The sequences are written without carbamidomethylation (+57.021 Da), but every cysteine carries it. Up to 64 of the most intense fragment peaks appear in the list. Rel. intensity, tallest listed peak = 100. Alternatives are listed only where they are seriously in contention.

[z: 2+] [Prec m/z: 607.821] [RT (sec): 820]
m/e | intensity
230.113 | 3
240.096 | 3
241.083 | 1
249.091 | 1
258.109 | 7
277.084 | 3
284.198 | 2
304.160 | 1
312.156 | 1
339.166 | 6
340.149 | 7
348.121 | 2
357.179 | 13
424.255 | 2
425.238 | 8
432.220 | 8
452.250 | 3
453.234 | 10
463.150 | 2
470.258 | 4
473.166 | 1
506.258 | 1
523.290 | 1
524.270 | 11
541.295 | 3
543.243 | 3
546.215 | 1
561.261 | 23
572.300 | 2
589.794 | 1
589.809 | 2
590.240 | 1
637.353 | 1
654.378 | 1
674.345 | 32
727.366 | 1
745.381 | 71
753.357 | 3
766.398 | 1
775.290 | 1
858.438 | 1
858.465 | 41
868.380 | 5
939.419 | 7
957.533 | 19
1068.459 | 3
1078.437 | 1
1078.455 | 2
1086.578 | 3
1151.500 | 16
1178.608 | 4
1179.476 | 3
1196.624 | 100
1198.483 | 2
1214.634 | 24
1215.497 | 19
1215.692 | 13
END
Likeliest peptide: QEVIALEQER, probability 0.99
Mods: none; Molecular formula: C51H87N15O19; Theoretical neutral mass: 1213.6303 Da; Matched intensity: 59%; Bonds covered: 8 of 9; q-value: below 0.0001; Precursor neutral mass: 1213.627 Da; Order taken from the database: E9-R10
Peak annotations:
304.16 y2 +ER
432.22 y3 +Q
561.26 y4 +E
674.35 y5 +L
745.38 y6 +A
858.47 y7 +I
957.53 y8 +V
1086.58 y9 +E
258.11 b2 +QE
357.18 b3 +V
470.26 b4 +I
541.30 b5 +A
654.38 b6 +L
727.37 y6-H2O
240.10 b2-H2O
241.08 b2-NH3
339.17 b3-H2O
340.15 b3-NH3
452.25 b4-H2O
453.23 b4-NH3
523.29 b5-H2O
524.27 b5-NH3
637.35 b6-NH3
766.40 b7-NH3
230.11 a2
1214.63 prec
284.20 int(VIA)
Likely also present: M(+15.99)EADFNDMVK, 2+, precursor 608.25. Ions: b2 277.08, b3 348.12, b4 463.15, y6 753.36, y7 868.38, y8 939.42, y9 1068.46

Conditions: Sample source (organism): Akkermansia muciniphila ATCC BAA-835. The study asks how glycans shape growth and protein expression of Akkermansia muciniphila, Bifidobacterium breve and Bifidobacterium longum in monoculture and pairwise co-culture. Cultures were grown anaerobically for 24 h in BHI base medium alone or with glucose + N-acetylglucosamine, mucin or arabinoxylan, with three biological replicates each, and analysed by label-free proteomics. Experimental condition: strain: ATCC BAA-835; treatment: monoculture; medium: BHI base medium; material: cell pellet; time: 24 h. For digestion, trypsin was used. What were the spectra measured on? timsTOF Pro.